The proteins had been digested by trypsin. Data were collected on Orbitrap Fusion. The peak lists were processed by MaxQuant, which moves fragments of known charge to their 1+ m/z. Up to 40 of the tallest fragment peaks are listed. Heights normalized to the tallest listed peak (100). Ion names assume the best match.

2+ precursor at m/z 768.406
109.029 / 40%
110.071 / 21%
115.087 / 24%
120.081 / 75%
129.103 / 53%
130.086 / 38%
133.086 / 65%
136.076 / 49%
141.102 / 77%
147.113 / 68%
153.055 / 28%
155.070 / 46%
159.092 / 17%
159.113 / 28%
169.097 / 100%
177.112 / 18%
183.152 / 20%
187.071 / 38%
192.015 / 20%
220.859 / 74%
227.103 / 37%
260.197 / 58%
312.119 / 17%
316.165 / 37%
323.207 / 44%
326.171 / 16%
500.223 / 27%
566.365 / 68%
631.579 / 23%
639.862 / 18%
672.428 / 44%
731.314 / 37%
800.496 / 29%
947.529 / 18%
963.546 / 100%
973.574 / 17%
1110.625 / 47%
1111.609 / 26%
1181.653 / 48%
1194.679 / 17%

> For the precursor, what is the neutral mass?
Mass (neutral) 1534.797 Da, computed as (m/z − 1.00728) × 2.

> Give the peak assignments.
{"120.081": "immonium F", "129.103": "y1-H2O", "130.086": "y1-NH3", "136.076": "immonium Y", "147.113": "y1", "187.071": "b2", "260.197": "y2", "316.165": "PAF internal", "639.862": "y11^2+", "672.428": "y6", "800.496": "y7", "963.546": "y8", "1110.625": "y9", "1181.653": "y10"}

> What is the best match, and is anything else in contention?
ADAPAFYQGILELK
Estimated probability: 99%
Close rivals: none